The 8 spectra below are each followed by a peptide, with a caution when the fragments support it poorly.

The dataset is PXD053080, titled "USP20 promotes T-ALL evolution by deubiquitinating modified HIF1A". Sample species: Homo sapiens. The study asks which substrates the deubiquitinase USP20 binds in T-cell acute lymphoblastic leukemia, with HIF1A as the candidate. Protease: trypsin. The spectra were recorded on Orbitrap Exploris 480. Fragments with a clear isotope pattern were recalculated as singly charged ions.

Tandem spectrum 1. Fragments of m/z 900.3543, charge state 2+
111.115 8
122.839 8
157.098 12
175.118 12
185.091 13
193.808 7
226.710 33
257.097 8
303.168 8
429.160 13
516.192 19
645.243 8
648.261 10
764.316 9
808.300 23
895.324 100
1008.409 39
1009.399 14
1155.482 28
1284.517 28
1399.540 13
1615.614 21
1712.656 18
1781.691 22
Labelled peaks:
m/z 157.098: a2
m/z 175.118: y1
m/z 185.091: b2
m/z 429.160: internal-PSED
m/z 516.192: b5
m/z 645.243: b6
m/z 648.261: y6
m/z 808.300: y7
m/z 895.324: y8
m/z 1008.409: y9
m/z 1155.482: y10
m/z 1284.517: y11
m/z 1399.540: y12
m/z 1615.614: y14
m/z 1712.656: y15
Proposed sequence: SPSEDEFLSC[Carbamidomethyl]D[Dehydrated]SSSDR
Chance of being right: 25%
Also possible: SPSEDEFLSC[Carbamidomethyl]DSSSD[Dehydrated]R (25%); SPSEDEFLSC[Carbamidomethyl]DS[Dehydrated]SSDR (10%); SPSEDEFLSC[Carbamidomethyl]DSS[Dehydrated]SDR (10%)

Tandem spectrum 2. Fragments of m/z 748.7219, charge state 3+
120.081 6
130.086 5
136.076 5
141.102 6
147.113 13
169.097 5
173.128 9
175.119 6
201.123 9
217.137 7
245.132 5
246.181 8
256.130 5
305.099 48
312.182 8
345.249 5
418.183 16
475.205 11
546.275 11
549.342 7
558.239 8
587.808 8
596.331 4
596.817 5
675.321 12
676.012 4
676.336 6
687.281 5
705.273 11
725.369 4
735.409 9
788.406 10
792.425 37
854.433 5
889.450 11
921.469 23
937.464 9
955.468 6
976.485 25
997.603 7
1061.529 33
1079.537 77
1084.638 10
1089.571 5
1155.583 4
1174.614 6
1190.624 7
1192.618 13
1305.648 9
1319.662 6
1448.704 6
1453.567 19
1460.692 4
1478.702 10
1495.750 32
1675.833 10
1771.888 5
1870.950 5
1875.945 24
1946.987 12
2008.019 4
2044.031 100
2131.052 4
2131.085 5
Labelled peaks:
m/z 136.076: immonium Y
m/z 173.128: a2
m/z 175.119: y1
m/z 201.123: b2
m/z 256.130: internal-SPA
m/z 546.275: y4
m/z 675.321: y5
m/z 788.406: y6
m/z 889.450: y7
m/z 976.485: y8
m/z 1089.571: y9
m/z 1155.583: b11
m/z 1190.624: y10
m/z 1319.662: y11
m/z 1448.704: y12
m/z 1675.833: y14
m/z 1771.888: y15-NH3
m/z 1875.945: y16
m/z 1946.987: y17
m/z 2044.031: y18
m/z 2131.052: y19
Proposed sequence: ISPASLNLEETLSTLEYAHR
Chance of being right: 99%
Also possible: n/a
Modifications: none
Matched intensity: 35%
From protein: Kinesin-like protein KIF11 (KIF11, P52732)
Location: 336-355
Residues whose order the peaks leave open: S5-L6, N7-L8, Y17-H19

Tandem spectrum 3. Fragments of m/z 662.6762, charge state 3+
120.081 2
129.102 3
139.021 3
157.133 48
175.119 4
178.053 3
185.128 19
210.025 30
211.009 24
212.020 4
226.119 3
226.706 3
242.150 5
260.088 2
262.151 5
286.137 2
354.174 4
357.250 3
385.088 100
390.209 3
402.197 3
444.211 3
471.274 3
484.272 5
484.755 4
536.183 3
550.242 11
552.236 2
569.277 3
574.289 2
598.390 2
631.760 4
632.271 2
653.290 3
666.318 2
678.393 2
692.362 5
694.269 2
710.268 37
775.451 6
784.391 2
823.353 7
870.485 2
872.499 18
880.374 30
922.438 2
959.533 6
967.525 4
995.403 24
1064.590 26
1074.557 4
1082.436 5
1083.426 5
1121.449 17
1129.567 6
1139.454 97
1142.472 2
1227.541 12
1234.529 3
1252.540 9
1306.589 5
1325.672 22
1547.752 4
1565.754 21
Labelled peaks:
m/z 175.119: y1
m/z 354.174: b3
m/z 484.272: y9++
m/z 552.236: b5-NH3
m/z 569.277: b5
m/z 666.318: b6
m/z 870.485: y8
m/z 922.438: b8
m/z 967.525: y9
m/z 1064.590: y10
Proposed sequence: QQPSQPQQPPPTQQAVAR
Chance of being right: 65%
Also possible: n/a

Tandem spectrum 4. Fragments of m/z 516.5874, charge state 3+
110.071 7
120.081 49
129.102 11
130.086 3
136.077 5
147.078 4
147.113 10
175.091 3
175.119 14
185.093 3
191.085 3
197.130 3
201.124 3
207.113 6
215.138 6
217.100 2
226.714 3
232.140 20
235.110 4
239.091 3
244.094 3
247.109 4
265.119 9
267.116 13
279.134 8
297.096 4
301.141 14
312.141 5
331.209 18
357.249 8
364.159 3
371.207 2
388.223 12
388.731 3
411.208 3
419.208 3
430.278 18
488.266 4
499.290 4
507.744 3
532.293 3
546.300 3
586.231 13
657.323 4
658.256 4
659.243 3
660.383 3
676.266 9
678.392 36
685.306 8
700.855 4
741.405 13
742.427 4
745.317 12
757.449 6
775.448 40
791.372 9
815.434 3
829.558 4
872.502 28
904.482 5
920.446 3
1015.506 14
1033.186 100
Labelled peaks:
m/z 110.071: immonium H
m/z 120.081: immonium F
m/z 129.102: y1-H2O
m/z 130.086: y1-NH3
m/z 147.113: y1
m/z 207.113: a2
m/z 217.100: b2-H2O
m/z 235.110: b2
m/z 357.249: y3
m/z 388.223: y7++
m/z 657.323: y12++
m/z 658.256: b6-H2O
m/z 659.243: b6-NH3
m/z 660.383: y6-H2O
m/z 676.266: b6
m/z 678.392: y6
m/z 700.855: y13++
m/z 757.449: y7-H2O
m/z 775.448: y7
m/z 872.502: y8
Proposed sequence: FSEQD[Dehydrated]SPPPSHPLK
Chance of being right: 40%
Also possible: FSE[Dehydrated]QDSPPPSHPLK (30%); FSEQDS[Dehydrated]PPPSHPLK (15%)
From protein: Ubiquitin carboxyl-terminal hydrolase 20 (USP20, Q9Y2K6)
Location: 107-120

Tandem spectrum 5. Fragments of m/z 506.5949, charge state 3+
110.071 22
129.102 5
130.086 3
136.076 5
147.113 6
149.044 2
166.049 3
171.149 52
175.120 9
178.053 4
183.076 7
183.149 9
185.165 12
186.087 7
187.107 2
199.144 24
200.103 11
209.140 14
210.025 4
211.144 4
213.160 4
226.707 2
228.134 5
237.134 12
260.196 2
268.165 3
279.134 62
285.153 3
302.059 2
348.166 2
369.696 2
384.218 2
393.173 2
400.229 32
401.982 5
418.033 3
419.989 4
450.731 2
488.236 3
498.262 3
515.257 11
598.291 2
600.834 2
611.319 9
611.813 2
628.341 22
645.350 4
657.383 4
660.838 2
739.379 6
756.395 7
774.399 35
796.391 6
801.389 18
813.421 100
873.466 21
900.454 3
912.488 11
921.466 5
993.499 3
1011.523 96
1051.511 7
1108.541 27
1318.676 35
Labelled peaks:
m/z 110.071: immonium H
m/z 129.102: y1-H2O
m/z 130.086: y1-NH3
m/z 147.113: y1
m/z 183.076: b2-NH3
m/z 200.103: b2
m/z 598.291: y5
m/z 611.319: y11++
m/z 1051.511: y9
m/z 1108.541: y10
m/z 1318.676: y12
Proposed sequence: AQPLGPENLHGEQK
Chance of being right: 85%
Also possible: n/a
Modifications: none
Matched intensity: 17%
From protein: Ubiquitin carboxyl-terminal hydrolase 20 (USP20, Q9Y2K6)
Location: 893-906
Residues whose order the peaks leave open: A1-Q2, P6-L9, H10-Q13

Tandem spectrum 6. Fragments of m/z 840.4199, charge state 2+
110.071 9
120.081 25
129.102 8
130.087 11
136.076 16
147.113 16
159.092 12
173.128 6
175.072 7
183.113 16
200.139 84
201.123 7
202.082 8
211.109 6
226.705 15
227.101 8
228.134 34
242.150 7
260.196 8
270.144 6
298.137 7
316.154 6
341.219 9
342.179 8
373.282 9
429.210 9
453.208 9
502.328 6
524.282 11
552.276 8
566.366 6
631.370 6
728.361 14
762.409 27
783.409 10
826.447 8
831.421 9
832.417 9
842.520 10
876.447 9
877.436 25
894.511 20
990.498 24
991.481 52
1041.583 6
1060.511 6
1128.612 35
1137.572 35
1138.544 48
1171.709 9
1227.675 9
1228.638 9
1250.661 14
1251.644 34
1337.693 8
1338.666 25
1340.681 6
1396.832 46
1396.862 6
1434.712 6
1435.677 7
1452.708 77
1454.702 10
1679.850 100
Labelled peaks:
m/z 120.081: immonium F
m/z 129.102: y1-H2O
m/z 130.087: y1-NH3
m/z 147.113: y1
m/z 173.128: internal-SL-CO
m/z 183.113: internal-SL-H2O
m/z 200.139: a2
m/z 201.123: internal-SL
m/z 202.082: internal-NS
m/z 211.109: b2-NH3
m/z 228.134: b2
m/z 260.196: y2
m/z 342.179: b3
m/z 373.282: y3
m/z 429.210: b4
m/z 502.328: y4
m/z 524.282: b5-H2O
m/z 631.370: y5
m/z 762.409: y6
m/z 783.409: y13++
m/z 831.421: precursor-H2O++
m/z 877.436: y7
m/z 991.481: y8
m/z 1138.544: y9
m/z 1251.644: y10
m/z 1338.666: y11
m/z 1434.712: y12-H2O
m/z 1435.677: y12-NH3
m/z 1452.708: y12
Proposed sequence: NLNSLFNN[Deamidated]MEELIK
Chance of being right: 85%
Also possible: NLNSLFN[Deamidated]NMEELIK (10%)
Modifications: deamidation on N8
Matched intensity: 53%
From protein: Kinesin-like protein KIF11 (KIF11, P52732)
Location: 537-550
Residues whose order the peaks leave open: none

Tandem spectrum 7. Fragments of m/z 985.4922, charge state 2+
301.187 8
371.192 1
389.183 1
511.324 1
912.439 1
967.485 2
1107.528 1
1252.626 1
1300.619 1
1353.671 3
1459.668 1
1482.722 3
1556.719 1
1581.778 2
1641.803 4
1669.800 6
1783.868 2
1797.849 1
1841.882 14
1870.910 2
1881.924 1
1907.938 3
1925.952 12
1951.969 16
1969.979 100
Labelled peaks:
m/z 301.187: y3
m/z 371.192: b4-H2O
m/z 511.324: y5
m/z 1252.626: y11
m/z 1353.671: y12
m/z 1459.668: b13
m/z 1482.722: y13
m/z 1556.719: b14
m/z 1581.778: y14
m/z 1641.803: a15
m/z 1669.800: b15
m/z 1783.868: y16
m/z 1870.910: y17
m/z 1969.979: precursor
Proposed sequence: VSTTVETFQDLSLPIPGK, carrying a calcium ion in place of two protons (+37.947 Da) at an undetermined site
Chance of being right: 90%
Also possible: n/a
From protein: Ubiquitin carboxyl-terminal hydrolase 20 (USP20, Q9Y2K6)
Location: 465-482

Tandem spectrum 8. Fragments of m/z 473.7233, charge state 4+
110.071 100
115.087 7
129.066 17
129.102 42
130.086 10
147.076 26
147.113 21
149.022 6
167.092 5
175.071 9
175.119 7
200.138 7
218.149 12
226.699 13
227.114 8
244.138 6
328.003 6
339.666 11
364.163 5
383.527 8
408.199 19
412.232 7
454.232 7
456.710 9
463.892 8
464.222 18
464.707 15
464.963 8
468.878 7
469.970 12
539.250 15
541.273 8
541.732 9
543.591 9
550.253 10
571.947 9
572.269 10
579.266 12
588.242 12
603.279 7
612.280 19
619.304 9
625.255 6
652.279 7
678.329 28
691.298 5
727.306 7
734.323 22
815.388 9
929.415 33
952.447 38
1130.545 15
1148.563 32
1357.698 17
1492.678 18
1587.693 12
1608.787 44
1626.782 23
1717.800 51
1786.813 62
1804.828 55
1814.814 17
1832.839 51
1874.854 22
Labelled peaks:
m/z 110.071: immonium H
m/z 129.102: y1-H2O
m/z 130.086: y1-NH3
m/z 147.076: a2
m/z 147.113: y1
m/z 175.071: b2
m/z 200.138: y2-H2O
m/z 218.149: y2
m/z 339.666: y6++
m/z 383.527: y10+++
m/z 408.199: y7++
m/z 412.232: y4
m/z 539.250: b10++
m/z 541.273: y5
m/z 678.329: y6
m/z 815.388: y7
m/z 952.447: y8
m/z 1130.545: y10-H2O
m/z 1148.563: y10
m/z 1492.678: y13
m/z 1717.800: y15
m/z 1786.813: y16-H2O
m/z 1804.828: y16
Proposed sequence: SSS[Dehydrated]RPC[Carbamidomethyl]SPVHHHEGHAK
Chance of being right: 40%
Also possible: SSSRPC[Carbamidomethyl]S[Dehydrated]PVHHHEGHAK (35%)